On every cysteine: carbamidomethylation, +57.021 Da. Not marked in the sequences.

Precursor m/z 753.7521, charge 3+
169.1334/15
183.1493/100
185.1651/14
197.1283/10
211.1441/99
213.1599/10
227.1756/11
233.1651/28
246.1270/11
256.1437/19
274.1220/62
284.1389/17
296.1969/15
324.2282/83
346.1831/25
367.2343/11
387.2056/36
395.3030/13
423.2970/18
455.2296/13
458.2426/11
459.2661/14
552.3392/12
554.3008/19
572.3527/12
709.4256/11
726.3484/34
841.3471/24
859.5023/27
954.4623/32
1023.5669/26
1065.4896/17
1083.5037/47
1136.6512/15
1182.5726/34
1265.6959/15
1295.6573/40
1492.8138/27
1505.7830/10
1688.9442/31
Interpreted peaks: 274.1220 = b2, 387.2056 = b3, 1688.9442 = y17, 1492.8138 = y15, 1023.5669 = y10, 346.1831 = y4, 1265.6959 = y12, 1136.6512 = y11, 459.2661 = y5, 572.3527 = y6, 246.1270 = a2, 458.2426 = internal-CILA
Call: LCILAPVGGLEINSLHLIGGGR
Confidence: highly likely
Close rivals: -
Modified residues: only the fixed ones | Formula: C100H171N29O28S | Error: -9.9 ppm | Share of listed intensity explained: 27% | Taxon: Verticillium dahliae | Precursor neutral mass: 2258.234 Da | Order not fixed by the main ion series: L1-C2, L4-A5, P6-V7, G8-L10, N13-H16, G19-R22

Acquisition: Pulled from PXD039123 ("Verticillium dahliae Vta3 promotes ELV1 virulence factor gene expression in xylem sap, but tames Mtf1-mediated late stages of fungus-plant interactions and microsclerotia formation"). The sample was sourced from Verticillium dahliae JR2. Recorded for this sample: strain: JR2; material: mycelium; medium: potato dextrose medium; time: 5 days growth; extract: GFP-Trap pull-down eluate. The sample was digested using trypsin. MS instrument: Q Exactive HF. Fragment m/z values are singly charged equivalents where a charge could be assigned, and as recorded otherwise.